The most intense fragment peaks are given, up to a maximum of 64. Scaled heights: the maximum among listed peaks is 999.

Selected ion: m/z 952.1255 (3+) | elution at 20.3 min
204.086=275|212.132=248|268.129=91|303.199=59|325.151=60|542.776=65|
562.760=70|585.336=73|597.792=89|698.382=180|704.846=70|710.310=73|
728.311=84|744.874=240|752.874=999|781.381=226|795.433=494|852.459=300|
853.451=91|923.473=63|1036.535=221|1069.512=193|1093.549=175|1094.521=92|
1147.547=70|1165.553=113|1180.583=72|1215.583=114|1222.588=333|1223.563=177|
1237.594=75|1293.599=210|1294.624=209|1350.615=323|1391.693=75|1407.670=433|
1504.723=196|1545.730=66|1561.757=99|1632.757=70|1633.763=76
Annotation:
268.129 → internal GPP[Oxidation]
303.199 → y3
325.151 → internal GGPP[Oxidation]
585.336 → y6
698.382 → y7
752.874 → y17^2
781.381 → y18^2
795.433 → y8
852.459 → y9
923.473 → y10
1036.535 → y11
1093.549 → y12
1180.583 → y13
1222.588 → b14
1237.594 → y14
1293.599 → b15
1294.624 → y15
1350.615 → b16
1407.670 → y16
1504.723 → y17
1561.757 → y18
1632.757 → y19
1633.763 → y19 isotope
Suggested sequence: GAP[Oxidation]GEKGEGGPP[Oxidation]GVAGPP[Oxidation]GGSGP[Oxidation]AGPP[Oxidation]GPQGVK
How sure: speculative, 30%
Measured neutral mass: 2853.355 Da

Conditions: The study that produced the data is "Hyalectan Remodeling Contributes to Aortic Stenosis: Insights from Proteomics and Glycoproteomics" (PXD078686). The specimen is from Homo sapiens. Sample conditions: material: aortic valve leaflet; extract: 4 M guanidine hydrochloride extract (core matrisome), deglycosylated. Proteins were cut into peptides with trypsin. Mass spectrometer Q Exactive HF, fragmentation HCD.